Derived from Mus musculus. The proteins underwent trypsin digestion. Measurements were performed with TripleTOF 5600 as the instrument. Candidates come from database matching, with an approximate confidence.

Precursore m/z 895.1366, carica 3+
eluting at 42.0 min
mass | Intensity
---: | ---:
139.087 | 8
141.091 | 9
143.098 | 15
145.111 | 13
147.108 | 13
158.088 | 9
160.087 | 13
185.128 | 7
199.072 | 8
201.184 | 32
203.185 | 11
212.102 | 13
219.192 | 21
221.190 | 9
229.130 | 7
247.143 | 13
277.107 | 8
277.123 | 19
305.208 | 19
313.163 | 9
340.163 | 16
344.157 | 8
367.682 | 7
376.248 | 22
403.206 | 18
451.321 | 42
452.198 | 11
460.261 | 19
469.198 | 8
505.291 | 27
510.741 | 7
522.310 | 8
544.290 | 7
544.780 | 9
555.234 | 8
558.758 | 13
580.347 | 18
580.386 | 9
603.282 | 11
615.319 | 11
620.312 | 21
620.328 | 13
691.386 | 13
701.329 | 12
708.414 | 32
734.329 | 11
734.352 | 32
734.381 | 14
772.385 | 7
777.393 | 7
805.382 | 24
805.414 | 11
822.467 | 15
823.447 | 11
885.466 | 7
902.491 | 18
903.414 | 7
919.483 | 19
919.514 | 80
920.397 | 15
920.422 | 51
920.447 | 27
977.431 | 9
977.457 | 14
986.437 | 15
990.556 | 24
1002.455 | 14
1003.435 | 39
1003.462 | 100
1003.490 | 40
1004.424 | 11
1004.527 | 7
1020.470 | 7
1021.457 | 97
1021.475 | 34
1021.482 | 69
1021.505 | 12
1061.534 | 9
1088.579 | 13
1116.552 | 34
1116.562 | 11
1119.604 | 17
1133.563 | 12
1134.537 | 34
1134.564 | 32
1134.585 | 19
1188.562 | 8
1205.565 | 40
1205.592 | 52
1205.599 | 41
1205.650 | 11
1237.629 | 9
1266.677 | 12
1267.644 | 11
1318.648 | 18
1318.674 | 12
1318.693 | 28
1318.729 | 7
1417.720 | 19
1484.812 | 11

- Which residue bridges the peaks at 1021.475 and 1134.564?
  The observed gap, 113.089, agrees with the residue mass of leucine or isoleucine (L/I), 113.084.

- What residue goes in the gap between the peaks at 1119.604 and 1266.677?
  The step is 147.073; phenylalanine (F) has residue mass 147.068 and matches it.

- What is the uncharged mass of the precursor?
  2682.388 Da, calculated as (m/z − 1.00728) × 3.

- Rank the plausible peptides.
  (itraq8)-AEDNADTLALVFEAPNQEK(itraq8)
P(correct): 99%

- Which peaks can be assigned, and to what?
  1003.462 [b7-H2O]; 919.514 [y5]; 1205.592 [b9]; 920.422 [b6]; 451.321 [y1]; 1116.552 [b8-H2O]; 1021.475 [b7]; 734.352 [b4]; 708.414 [y3]; 1134.564 [b8]; 505.291 [b2]; 990.556 [y6]; 376.248 [b1]; 620.312 [b3]; 460.261 [y5++]; 1417.720 [b11]; 902.491 [y5-NH3]; 1119.604 [y7]; 340.163 [internal PNQ]; 822.467 [y4]; 691.386 [y3-NH3]; 1318.674 [b10]; 1266.677 [y8]; 823.447 [y12-NH3++]; 805.414 [b5]; 1188.562 [b9-NH3]; 903.414 [b6-NH3]

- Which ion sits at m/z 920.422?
  Peak at m/z 920.422, assigned b6: the first 6 residues (AEDNAD), charge 1+.

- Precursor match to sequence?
  Theoretical m/z 895.1393; mass error -3.1 ppm.

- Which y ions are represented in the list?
  y1, y3, y4, y5, y6, y7 and y8.

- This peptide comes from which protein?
  Proliferating cell nuclear antigen (Pcna, P17918), residues 92 to 110.